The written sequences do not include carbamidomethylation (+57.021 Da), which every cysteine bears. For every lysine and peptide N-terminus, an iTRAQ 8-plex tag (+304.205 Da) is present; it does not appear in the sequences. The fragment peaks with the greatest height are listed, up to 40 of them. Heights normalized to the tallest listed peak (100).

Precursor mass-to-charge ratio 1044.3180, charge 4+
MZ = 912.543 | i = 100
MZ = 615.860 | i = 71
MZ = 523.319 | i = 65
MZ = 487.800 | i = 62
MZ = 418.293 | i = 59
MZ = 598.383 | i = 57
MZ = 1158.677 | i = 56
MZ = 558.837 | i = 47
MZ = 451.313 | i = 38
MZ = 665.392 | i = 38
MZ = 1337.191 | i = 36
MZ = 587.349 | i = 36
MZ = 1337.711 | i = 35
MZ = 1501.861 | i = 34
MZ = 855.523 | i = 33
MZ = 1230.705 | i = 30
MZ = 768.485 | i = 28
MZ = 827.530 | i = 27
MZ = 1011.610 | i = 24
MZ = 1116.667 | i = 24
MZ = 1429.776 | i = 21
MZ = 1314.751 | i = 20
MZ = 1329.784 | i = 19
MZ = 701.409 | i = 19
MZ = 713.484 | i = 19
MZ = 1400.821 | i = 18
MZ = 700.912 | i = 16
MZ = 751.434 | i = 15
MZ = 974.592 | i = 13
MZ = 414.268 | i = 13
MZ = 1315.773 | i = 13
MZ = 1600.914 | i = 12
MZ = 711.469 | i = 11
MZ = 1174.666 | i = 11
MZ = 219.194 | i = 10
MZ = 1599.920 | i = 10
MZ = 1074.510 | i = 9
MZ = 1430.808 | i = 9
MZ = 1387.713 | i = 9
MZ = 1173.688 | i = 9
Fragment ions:
451.31  y1 +K
598.38  y2 +F
711.47  y3 +I
768.49  y4 +G
855.52  y5 +S
912.54  y6 +G
1011.61  y7 +V
1158.68  y8 +F
1314.75  y10 +GV
1429.78  y11 +D
1599.92  y13 +GL
1337.19  y23++
1387.71  y24++ +T
418.29  b1 +L
713.48  b4 +PVV
827.53  b5 +N
974.59  b6 +F
1116.67  b8 +AA
1173.69  b9 +G
1230.71  b10 +G
1329.78  b11 +V
1400.82  b12 +A
1501.86  b13 +T
1600.91  y13 iso1
Potential peptides: {"LPVVNFAAGGVATPADAALM[Oxidation]M[Oxidation]QLGLDGVFVGSGIFK": "99%"}
Modified residues: oxidation on M20 and oxidation on M21
Chemical formula: C176[13C]14H305N45[15N]2O53S2
Theoretical neutral mass: 4173.2468 Da
Intensity explained: 60%
Protein: pyridoxal 5'-phosphate synthase (glutamine hydrolyzing) (PTTT1_LOCUS23187, A0A8J9S9A2)
Organism: Phaeodactylum tricornutum
Neutral mass: 4173.243 Da
Stretches of unproven order: P2-V4, P14-L23, G24-L25, G27-V28

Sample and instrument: Organism: Phaeodactylum tricornutum. Sample details: material: cells. Digestion: trypsin. Data were collected on LTQ Orbitrap Velos.